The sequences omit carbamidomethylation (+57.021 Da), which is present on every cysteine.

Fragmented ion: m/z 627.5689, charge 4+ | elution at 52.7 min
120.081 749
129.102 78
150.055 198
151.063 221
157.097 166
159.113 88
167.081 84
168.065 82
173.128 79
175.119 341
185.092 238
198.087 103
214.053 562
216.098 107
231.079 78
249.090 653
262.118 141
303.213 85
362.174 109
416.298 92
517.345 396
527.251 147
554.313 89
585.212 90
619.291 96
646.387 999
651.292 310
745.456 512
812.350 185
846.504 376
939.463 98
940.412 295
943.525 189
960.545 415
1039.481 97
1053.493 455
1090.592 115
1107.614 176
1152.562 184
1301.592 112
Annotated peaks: y5 = 646.387, F immonium = 120.081, b2 = 249.090, y6 = 745.456, y8 = 960.545, y4 = 517.345, y7 = 846.504, y1 = 175.119, b12^2 = 651.292, b2-CH4SO = 185.092, y8-NH3 = 943.525, y9 = 1107.614, internal FN = 262.118, y9-NH3 = 1090.592, b3 = 362.174, internal NT = 216.098, internal NT-H2O = 198.087, y3 = 416.298, internal PEDAGD = 585.212, y9^2 = 554.313, y2 = 303.213, b2-H2O = 231.079
Shortlist:
#1 TM[Oxidation]IQARPEDAGDVFNTVETIKR: confident, 99%
Mods: oxidation on M2; Precursor mass error: -0.8 ppm; Explained intensity: 66%; Cleavages seen: 12 of 21; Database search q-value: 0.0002

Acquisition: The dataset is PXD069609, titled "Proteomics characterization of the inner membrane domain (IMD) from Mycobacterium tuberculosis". The sample derives from Mycobacterium tuberculosis TBR27. Sample conditions: material: inner membrane domain fraction; medium: Middlebrook 7H9 with OADC. The proteins underwent trypsin digestion. The instrument in this experiment was Q Exactive.